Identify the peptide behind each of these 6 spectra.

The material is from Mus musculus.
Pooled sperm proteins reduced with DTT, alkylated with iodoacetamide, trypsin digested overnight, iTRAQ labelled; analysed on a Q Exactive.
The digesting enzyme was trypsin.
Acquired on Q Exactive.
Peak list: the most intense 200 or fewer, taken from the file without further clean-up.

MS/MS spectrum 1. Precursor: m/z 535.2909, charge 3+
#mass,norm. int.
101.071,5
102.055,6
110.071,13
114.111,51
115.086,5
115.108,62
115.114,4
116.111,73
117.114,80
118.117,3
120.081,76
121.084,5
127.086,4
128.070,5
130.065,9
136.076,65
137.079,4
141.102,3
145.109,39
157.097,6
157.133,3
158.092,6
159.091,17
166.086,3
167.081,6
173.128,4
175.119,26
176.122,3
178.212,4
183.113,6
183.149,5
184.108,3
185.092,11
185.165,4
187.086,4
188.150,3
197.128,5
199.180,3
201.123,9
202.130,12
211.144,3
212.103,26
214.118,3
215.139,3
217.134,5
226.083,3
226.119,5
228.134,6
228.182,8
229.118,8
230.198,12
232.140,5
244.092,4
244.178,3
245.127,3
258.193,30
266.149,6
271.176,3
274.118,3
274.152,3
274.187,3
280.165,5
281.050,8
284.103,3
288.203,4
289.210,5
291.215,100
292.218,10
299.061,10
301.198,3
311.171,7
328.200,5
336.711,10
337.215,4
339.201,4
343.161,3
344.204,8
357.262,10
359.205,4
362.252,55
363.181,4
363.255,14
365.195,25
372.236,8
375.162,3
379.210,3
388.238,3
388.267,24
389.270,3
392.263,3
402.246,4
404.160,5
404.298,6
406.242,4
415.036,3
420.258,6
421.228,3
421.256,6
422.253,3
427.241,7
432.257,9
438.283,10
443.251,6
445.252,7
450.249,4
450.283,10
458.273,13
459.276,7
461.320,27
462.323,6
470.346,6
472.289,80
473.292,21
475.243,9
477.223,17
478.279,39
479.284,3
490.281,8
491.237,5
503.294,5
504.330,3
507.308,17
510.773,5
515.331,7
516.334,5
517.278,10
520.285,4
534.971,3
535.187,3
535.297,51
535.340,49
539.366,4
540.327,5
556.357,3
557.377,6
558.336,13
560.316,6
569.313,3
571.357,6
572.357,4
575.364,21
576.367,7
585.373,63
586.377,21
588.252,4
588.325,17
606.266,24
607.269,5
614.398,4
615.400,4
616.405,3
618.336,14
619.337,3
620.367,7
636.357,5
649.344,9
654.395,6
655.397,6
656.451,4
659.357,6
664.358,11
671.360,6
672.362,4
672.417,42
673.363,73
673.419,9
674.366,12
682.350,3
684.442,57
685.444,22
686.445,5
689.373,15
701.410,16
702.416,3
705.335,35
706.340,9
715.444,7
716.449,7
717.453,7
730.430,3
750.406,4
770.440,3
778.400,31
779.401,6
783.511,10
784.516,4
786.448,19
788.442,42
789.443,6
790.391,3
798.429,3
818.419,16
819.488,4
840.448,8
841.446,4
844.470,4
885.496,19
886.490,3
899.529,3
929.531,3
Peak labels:
117.114  reporter ion
116.111  reporter ion
673.363  b6
115.108  reporter ion
114.111  reporter ion
145.109  cleaved tag
705.335  y6
175.119  y1
606.266  y5
786.448  b7
477.223  y4
818.419  y7
558.336  b5
674.366  b6 isotope
706.340  y6 isotope
344.204  b3
427.241  b4-H2O
445.252  b4
158.092  y1-NH3
102.055  imm E
607.269  y5 isotope
540.327  b5-H2O
232.140  y2
363.181  y3
115.114  reporter ion
588.252  y5-H2O
899.529  b8
188.150  a1
118.117  reporter ion isotope
176.122  y1 isotope
Likeliest peptide: (+144.10)-AGATLDILVENMGR [99%]
Theoretical neutral mass: 1602.8521 Da | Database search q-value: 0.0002 | Order taken from the database: A1-A3

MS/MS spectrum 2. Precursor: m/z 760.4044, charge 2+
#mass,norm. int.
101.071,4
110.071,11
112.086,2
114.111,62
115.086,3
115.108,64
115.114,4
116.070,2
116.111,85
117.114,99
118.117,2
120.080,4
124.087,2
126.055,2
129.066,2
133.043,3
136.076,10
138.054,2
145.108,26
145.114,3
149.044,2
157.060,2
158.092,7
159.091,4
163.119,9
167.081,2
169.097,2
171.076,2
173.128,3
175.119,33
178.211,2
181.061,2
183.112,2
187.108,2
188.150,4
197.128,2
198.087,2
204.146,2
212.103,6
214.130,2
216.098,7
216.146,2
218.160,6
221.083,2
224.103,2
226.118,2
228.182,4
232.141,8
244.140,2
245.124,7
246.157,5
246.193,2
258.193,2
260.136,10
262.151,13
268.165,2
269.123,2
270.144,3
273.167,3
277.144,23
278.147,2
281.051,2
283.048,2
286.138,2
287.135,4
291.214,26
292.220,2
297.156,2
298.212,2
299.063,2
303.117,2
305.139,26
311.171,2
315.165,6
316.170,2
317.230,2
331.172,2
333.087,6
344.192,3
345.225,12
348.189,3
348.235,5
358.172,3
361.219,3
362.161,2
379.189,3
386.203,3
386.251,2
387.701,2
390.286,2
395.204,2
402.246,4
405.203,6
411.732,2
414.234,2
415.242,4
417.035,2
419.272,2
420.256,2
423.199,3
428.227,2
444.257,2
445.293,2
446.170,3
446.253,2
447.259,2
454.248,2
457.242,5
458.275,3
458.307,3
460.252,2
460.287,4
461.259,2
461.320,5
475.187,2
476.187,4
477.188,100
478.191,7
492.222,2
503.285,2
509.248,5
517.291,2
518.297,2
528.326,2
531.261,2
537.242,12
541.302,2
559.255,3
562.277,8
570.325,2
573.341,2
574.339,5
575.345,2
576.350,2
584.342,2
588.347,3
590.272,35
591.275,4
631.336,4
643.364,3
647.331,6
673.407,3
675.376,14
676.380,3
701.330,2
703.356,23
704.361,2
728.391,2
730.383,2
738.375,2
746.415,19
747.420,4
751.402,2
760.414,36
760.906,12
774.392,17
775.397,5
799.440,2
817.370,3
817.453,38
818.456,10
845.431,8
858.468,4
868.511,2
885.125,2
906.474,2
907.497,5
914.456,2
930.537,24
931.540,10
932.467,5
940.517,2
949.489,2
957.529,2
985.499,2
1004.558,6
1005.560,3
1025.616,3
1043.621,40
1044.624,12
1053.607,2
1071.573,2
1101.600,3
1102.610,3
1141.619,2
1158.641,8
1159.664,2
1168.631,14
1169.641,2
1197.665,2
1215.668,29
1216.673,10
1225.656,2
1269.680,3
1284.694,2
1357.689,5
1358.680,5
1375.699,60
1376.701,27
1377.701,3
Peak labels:
477.188  b3
117.114  reporter ion
116.111  reporter ion
115.108  reporter ion
114.111  reporter ion
1043.621  y10
817.453  y8
590.272  b4
175.119  y1
1215.668  y12
305.139  b1
145.108  cleaved tag
930.537  y9
277.144  a1
703.356  b5
746.415  y7
774.392  b6
675.376  y6
262.151  y2
1044.624  y10 isotope
1216.673  y12 isotope
931.540  y9 isotope
818.456  y8 isotope
845.431  b7
1158.641  y11
562.277  a4
245.124  y2-NH3
216.098  SQ internal
158.092  y1-NH3
478.191  b3 isotope
315.165  SQV internal
932.467  b8
775.397  b6 isotope
591.275  b4 isotope
101.071  imm Q
747.420  y7 isotope
287.135  ASQ internal
460.287  y4
115.114  reporter ion
344.192  y3-NH3
588.347  y5
358.172  AASQ internal
361.219  y3
386.203  ASQV internal
1025.616  y10-H2O
676.380  y6 isotope
133.043  imm C(cam)
362.161  b2
244.140  y2-H2O
187.108  VS internal
704.361  b5 isotope
914.456  b8-H2O
112.086  imm R-NH3
751.402  prec-H2O++
278.147  a1 isotope
1141.619  y11-NH3
1197.665  y12-H2O
169.097  VS-H2O internal
414.234  SQVV internal
118.117  reporter ion isotope
799.440  y8-H2O
198.087  SQ-H2O internal
297.156  SQV-H2O internal
316.170  SQV internal isotope
269.123  ASQ-H2O internal
286.138  GDL internal
298.212  LLA internal
Likeliest peptide: (+144.10)-C(+57.02)GDLLAASQVVSR [99%]
Theoretical neutral mass: 1518.7946 Da | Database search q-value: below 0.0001 | Order taken from the database: none

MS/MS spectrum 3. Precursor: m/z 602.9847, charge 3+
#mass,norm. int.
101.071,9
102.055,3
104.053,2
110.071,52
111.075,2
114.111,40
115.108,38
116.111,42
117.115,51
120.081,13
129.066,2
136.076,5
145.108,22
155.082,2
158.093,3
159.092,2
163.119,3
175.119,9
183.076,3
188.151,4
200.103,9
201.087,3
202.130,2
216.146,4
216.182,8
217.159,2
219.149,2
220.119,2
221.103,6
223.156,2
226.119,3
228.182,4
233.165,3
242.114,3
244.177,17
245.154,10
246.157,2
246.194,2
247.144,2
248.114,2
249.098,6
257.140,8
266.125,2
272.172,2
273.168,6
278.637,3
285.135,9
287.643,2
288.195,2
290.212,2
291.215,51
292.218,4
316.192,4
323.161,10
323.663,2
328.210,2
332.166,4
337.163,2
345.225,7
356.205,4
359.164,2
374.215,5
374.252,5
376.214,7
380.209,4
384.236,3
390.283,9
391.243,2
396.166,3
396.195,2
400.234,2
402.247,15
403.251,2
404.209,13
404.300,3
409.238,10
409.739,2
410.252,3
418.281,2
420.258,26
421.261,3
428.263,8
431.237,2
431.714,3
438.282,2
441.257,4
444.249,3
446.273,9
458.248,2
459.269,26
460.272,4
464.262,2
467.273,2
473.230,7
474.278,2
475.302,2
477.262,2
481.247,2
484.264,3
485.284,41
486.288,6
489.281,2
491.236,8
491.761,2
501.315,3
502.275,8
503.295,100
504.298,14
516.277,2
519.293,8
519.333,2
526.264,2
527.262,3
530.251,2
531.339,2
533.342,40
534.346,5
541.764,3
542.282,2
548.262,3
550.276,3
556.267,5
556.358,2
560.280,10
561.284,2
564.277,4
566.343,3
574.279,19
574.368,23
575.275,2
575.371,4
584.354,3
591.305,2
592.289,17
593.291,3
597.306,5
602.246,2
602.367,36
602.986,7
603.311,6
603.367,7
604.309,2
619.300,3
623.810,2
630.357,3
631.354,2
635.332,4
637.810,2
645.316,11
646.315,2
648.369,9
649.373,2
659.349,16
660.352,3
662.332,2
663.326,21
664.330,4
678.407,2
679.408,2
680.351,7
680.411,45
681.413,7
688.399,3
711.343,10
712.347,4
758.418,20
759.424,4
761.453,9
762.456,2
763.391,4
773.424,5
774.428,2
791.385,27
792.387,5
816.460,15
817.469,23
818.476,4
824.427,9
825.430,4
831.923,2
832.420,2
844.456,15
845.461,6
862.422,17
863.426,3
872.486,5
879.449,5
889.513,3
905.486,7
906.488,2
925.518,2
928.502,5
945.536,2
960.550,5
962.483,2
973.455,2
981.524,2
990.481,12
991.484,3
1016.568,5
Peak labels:
110.071  imm H
291.215  y1
117.115  reporter ion
680.411  y4
116.111  reporter ion
114.111  reporter ion
533.342  y3
115.108  reporter ion
791.385  b7
420.258  y2
817.469  y5
145.108  cleaved tag
663.326  b6
574.279  b5-H2O
592.289  b5
862.422  b8
402.247  y2-H2O
120.081  imm F
404.209  b3
990.481  b9
645.316  b6-H2O
409.238  y5++
200.103  AQ internal
285.135  HF internal
101.071  imm Q
491.236  b4
257.140  HF-CO internal
681.413  y4 isotope
376.214  a3
602.986  prec+++
473.230  b4-H2O
273.168  b2
928.502  y6-NH3
534.346  y3 isotope
792.387  b7 isotope
597.306  prec-NH3+++
1016.568  y7
818.476  y5 isotope
292.218  y1 isotope
635.332  a6
564.277  b10++
763.391  a7
216.146  b1
664.330  b6 isotope
188.151  a1
863.426  b8 isotope
991.484  b9 isotope
527.262  HFLE internal
421.261  y2 isotope
102.055  imm E
593.291  b5 isotope
464.262  y6-H2O++
945.536  y6
962.483  a9
111.075  imm H isotope
337.163  AQH internal
266.125  QH internal
409.739  y5++ isotope
104.053  imm M
646.315  b6-H2O isotope
973.455  b9-NH3
403.251  y2-H2O isotope
637.810  b11++
400.234  y5-H2O++
Likeliest peptide: (+144.10)-AGMSTAQAQHFLEK(+144.10) [99%]
Theoretical neutral mass: 1805.9338 Da | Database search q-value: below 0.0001 | Order taken from the database: none

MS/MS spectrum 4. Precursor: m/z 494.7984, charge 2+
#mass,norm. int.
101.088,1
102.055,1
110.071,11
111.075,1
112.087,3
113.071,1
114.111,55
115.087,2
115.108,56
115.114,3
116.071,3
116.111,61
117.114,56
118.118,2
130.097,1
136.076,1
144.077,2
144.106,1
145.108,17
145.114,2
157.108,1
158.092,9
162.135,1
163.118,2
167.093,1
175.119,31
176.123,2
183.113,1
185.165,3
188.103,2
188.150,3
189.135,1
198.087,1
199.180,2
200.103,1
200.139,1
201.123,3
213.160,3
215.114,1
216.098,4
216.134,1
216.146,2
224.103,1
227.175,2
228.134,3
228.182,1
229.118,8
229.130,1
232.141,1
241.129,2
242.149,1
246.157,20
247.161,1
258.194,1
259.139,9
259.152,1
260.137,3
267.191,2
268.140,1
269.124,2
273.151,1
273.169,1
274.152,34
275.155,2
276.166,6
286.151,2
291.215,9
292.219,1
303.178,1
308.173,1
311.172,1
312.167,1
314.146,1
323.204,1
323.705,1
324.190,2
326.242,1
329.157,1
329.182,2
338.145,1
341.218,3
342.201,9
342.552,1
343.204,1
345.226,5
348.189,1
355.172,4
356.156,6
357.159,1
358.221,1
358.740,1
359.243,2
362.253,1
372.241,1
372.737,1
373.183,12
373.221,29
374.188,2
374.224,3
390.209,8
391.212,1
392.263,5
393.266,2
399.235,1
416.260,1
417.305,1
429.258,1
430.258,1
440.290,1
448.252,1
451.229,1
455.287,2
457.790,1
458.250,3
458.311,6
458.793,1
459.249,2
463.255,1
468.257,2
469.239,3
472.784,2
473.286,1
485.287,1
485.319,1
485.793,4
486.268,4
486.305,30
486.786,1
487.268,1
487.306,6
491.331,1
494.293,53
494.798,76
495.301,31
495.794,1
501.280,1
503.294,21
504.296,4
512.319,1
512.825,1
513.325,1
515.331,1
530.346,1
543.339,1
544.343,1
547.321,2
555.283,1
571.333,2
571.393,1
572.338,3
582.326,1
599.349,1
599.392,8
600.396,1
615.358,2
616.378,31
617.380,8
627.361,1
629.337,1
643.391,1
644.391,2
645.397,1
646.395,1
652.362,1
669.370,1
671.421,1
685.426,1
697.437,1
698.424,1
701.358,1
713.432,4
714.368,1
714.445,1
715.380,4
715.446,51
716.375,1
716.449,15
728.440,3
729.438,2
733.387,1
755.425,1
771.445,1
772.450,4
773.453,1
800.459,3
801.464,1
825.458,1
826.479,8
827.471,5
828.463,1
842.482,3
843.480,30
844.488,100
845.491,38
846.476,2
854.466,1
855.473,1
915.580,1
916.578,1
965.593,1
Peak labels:
494.798  prec++
116.111  reporter ion
117.114  reporter ion
115.108  reporter ion
114.111  reporter ion
715.446  y6
274.152  b1
495.301  prec++ isotope
175.119  y1
616.378  y5
486.305  b3
373.221  b2
503.294  y4
246.157  a1
145.108  cleaved tag
716.449  y6 isotope
373.183  y3-NH3
259.139  y2-NH3
158.092  y1-NH3
390.209  y3
599.392  b4
617.380  y5 isotope
487.306  b3 isotope
276.166  y2
458.311  a3
345.226  a2
216.098  NT internal
485.793  prec-H2O++
486.268  y4-NH3
504.296  y4 isotope
713.432  b5
213.160  VI internal
228.134  IN internal
112.087  imm R-NH3
341.218  IIN internal
374.224  b2 isotope
115.114  reporter ion
185.165  VI-CO internal
275.155  b1 isotope
199.180  II-CO internal
329.182  INT internal
227.175  II internal
176.123  y1 isotope
118.118  reporter ion isotope
188.103  NT-CO internal
374.188  y3-NH3 isotope
157.108  y1-H2O
600.396  b4 isotope
697.437  y6-H2O
102.055  imm E
326.242  VII internal
599.349  y5-NH3
698.424  y6-NH3
485.287  y4-H2O
391.212  y3 isotope
247.161  a1 isotope
571.393  a4
311.172  INT-H2O internal
198.087  NT-H2O internal
200.139  IN-CO internal
440.290  VIIN internal
487.268  y4-NH3 isotope
Likeliest peptide: (+144.10)-EVIINTR [99%]
Theoretical neutral mass: 987.5835 Da | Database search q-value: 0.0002 | Order taken from the database: none

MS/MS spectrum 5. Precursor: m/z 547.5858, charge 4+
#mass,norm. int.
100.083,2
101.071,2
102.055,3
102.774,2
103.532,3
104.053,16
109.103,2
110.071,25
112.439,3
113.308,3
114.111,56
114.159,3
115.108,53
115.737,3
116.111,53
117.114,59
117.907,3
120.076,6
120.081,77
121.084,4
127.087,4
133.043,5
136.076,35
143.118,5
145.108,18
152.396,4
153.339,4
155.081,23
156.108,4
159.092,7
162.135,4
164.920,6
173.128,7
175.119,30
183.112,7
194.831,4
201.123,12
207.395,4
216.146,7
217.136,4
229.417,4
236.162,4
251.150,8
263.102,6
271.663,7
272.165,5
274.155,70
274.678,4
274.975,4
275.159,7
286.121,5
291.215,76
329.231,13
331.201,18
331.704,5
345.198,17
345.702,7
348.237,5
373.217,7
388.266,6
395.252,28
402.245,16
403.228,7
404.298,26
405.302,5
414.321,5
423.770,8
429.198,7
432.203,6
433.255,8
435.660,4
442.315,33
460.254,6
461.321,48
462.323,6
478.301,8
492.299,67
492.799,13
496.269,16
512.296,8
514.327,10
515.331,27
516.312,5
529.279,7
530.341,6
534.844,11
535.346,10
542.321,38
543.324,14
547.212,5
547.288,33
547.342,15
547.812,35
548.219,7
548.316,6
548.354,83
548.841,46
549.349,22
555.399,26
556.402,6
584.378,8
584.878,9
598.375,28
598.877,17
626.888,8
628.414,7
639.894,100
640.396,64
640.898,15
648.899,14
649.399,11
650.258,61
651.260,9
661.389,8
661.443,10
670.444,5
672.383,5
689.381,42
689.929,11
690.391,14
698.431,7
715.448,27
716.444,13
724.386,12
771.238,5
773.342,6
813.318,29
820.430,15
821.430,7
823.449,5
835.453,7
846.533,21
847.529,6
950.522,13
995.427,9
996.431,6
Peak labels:
639.894  b11-H2O++
291.215  y1
492.299  b8++
640.396  b11-H2O++ isotope
117.114  reporter ion
114.111  reporter ion
116.111  reporter ion
115.108  reporter ion
461.321  y3
442.315  b3
598.375  b10++
555.399  b4
404.298  y2
110.071  imm H
846.533  b7
145.108  cleaved tag
598.877  b10++ isotope
104.053  imm M
640.898  b11-H2O++ 2nd isotope
648.899  b11++
329.231  b2
492.799  b8++ isotope
649.399  b11++ isotope
661.443  y5
423.770  b7++
429.198  PGHH internal
216.146  b1
698.431  b12++
462.323  y3 isotope
556.402  b4 isotope
847.529  b7 isotope
530.341  y4-H2O
405.302  y2 isotope
414.321  a3
274.678  y4++
Likeliest peptide: (+144.10)-ALLLPGHHLVTVMLSGIK(+144.10) [99%]
Theoretical neutral mass: 2186.3217 Da | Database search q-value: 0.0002 | Order taken from the database: P5-H7, L9-V10

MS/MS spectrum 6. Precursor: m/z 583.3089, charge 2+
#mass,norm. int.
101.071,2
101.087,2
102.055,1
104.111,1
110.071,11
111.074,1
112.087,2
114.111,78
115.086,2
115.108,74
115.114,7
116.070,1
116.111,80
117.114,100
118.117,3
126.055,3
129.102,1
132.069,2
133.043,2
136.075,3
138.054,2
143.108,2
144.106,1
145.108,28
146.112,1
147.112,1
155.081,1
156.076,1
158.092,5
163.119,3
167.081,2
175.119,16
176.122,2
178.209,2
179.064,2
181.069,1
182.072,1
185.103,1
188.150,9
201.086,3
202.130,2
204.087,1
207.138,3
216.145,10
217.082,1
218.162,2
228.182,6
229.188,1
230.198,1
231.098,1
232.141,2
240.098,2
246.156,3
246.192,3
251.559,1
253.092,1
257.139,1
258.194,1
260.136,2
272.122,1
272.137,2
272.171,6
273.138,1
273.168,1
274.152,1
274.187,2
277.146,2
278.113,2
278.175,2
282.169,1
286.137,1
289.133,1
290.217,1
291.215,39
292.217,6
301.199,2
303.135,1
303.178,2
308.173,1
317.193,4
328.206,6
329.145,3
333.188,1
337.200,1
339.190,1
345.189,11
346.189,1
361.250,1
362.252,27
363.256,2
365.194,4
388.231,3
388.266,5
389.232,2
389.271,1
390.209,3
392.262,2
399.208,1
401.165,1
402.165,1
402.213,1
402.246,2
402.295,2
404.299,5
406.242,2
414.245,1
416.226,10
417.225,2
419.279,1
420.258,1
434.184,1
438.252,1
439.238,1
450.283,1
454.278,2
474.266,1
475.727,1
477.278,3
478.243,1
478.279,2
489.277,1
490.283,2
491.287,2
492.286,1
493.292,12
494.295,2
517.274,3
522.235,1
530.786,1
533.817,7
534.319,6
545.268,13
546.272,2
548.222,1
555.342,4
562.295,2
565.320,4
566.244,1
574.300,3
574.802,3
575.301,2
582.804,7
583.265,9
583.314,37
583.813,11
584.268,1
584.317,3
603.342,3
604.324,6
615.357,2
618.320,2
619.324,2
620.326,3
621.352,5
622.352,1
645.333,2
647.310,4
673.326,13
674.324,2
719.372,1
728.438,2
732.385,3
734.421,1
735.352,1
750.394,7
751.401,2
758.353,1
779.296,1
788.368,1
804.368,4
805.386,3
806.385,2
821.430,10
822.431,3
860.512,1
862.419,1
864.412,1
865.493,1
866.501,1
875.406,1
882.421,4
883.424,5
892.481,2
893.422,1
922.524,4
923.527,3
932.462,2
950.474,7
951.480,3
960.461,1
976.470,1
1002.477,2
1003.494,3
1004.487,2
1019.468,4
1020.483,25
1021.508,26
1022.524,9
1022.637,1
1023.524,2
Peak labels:
117.114  reporter ion
116.111  reporter ion
114.111  reporter ion
115.108  reporter ion
291.215  y1
583.314  prec++
145.108  cleaved tag
362.252  y2
673.326  b5
545.268  b4
493.292  y3
345.189  b2
583.813  prec++ isotope
216.145  b1
821.430  y6
416.226  b3
188.150  a1
950.474  y7
750.394  y5
115.114  reporter ion
604.324  y4-NH3
292.217  y1 isotope
621.352  y4
804.368  b6
317.193  a2
118.117  reporter ion isotope
388.231  a3
517.274  a4
574.300  prec-H2O++
603.342  y4-H2O
329.145  AEQ internal
822.431  y6 isotope
732.385  y5-H2O
584.317  prec++ 2nd isotope
951.480  y7 isotope
574.802  prec-H2O++ isotope
674.324  b5 isotope
546.272  b4 isotope
363.256  y2 isotope
751.401  y5 isotope
932.462  y7-H2O
645.333  a5
575.301  prec-H2O++ 2nd isotope
494.295  y3 isotope
274.187  y1-NH3
101.071  imm Q
389.232  a3 isotope
402.213  y6-H2O++
146.112  cleaved tag isotope
875.406  b7
102.055  imm E
622.352  y4 isotope
346.189  b2 isotope
Likeliest peptide: (+144.10)-AEAEQMAK(+144.10) [99%]
Theoretical neutral mass: 1164.6052 Da | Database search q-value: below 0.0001 | Order taken from the database: none